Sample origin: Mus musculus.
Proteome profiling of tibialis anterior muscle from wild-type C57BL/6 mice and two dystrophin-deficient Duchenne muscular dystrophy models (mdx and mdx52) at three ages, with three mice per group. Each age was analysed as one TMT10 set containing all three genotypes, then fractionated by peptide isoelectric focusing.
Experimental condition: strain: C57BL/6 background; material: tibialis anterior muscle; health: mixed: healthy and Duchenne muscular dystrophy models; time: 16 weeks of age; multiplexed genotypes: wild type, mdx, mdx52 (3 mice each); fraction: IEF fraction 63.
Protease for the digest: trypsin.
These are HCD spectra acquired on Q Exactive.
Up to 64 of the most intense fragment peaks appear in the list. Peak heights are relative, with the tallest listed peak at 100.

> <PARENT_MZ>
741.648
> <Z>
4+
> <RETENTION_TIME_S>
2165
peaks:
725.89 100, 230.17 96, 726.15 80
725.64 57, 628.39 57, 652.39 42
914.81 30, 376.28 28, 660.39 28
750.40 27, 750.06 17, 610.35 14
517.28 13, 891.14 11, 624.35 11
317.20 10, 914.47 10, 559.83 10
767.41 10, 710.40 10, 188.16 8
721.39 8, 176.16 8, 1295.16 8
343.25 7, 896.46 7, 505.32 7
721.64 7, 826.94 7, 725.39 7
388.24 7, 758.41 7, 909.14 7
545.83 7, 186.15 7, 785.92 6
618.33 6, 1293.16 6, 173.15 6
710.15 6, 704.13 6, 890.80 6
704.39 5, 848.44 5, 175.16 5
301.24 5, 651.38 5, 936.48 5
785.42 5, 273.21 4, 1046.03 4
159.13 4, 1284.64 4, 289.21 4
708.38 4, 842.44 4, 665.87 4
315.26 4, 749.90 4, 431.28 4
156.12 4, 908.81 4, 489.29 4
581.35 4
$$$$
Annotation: 376.28 [y1], 505.32 [y2], 652.39 [y3], 767.41 [y4], 896.46 [y5], 749.90 [y8(2+)], 785.42 [y9(2+)], 317.20 [b1], 388.24 [b2], 517.28 [b3], 618.33 [b4], 559.83 [b6(2+)], 624.35 [b7(2+)], 289.21 [a1], 489.29 [a3], 725.64 [prec-64(4+)], 230.17 [cleaved tag], 725.89 [prec-64(4+) iso1], 726.15 [prec-64(4+) iso2], 785.92 [y9(2+) iso1]
Proposed peptides:
* [TMT6plex]-SAETE[Methyl]K[TMT6plex]EM[Oxidation]ANMK[TMT6plex]EDFEK[TMT6plex], 75%
* [TMT6plex]-SAETEK[TMT6plex]E[Methyl]M[Oxidation]ANMK[TMT6plex]EDFEK[TMT6plex], 5%
* [TMT6plex]-SAETE[Methyl]K[TMT6plex]EMANM[Oxidation]K[TMT6plex]EDFEK[TMT6plex], 5%
Protein: Myosin-4 (Myh4, Q5SX39)
Species: Mus musculus
Observed mass: 2962.563 Da